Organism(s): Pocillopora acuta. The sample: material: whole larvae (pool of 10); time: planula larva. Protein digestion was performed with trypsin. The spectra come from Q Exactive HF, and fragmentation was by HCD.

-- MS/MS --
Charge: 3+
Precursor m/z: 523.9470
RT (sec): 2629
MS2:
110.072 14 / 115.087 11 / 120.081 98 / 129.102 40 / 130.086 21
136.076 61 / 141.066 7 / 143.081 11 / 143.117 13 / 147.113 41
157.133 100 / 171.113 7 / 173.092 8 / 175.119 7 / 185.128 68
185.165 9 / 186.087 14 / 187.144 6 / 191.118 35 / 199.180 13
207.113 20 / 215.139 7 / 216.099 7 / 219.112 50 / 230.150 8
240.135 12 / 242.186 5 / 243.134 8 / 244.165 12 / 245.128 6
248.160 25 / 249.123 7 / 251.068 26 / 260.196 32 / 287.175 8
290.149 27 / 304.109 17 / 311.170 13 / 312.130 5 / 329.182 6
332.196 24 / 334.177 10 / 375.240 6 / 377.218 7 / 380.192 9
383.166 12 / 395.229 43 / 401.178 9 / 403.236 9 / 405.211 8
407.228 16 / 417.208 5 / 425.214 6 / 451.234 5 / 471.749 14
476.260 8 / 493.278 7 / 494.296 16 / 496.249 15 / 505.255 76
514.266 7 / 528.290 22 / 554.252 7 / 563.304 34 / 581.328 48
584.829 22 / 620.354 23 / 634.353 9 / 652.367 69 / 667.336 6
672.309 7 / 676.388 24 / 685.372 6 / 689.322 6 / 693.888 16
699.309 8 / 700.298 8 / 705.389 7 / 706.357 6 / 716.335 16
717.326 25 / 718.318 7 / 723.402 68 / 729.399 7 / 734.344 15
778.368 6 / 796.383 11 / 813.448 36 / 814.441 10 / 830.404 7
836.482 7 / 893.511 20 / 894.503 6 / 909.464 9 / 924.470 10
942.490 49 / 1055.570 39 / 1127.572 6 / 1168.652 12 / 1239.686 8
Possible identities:
1) ANNTIYGLAASVFTK (confidence 99%)
Mass error: -0.4 ppm; Intensity explained: 39%; Cleavages seen: 12 of 14; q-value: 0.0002; Order taken from the database: A1-N2, N3-T4
Peak labels: 120.081 is imm. F; 129.102 is y1-H2O+; 130.086 is y1-NH3+; 136.076 is imm. Y; 147.113 is y1+; 186.087 is b2+; 230.150 is y2-H2O+; 248.160 is y2+; 311.170 is internal NTI-H2O; 329.182 is internal NTI; 334.177 is internal IYG; 377.218 is y3-H2O+; 383.166 is b4-H2O+; 395.229 is y3+; 401.178 is b4+; 405.211 is internal YGLA; 494.296 is y4+; 496.249 is b5-H2O+; 514.266 is b5+; 581.328 is y5+; 634.353 is y6-H2O+; 652.367 is y6+; 705.389 is y7-H2O+; 716.335 is b7-H2O+; 717.326 is b7-NH3+; 723.402 is y7+; 734.344 is b7+; 830.404 is b8-NH3+; 836.482 is y8+; 893.511 is y9+
Probable second peptide in the scan: LAFAIIEHLSSELK/3 at m/z 524.30, with 185.128 is b2+; 260.196 is y2+; 332.196 is b3+; 403.236 is b4+; 563.304 is y5+; 676.388 is y6+; 813.448 is y7+; 942.490 is y8+; 1055.570 is y9+; 1168.652 is y10+; 1239.686 is y11+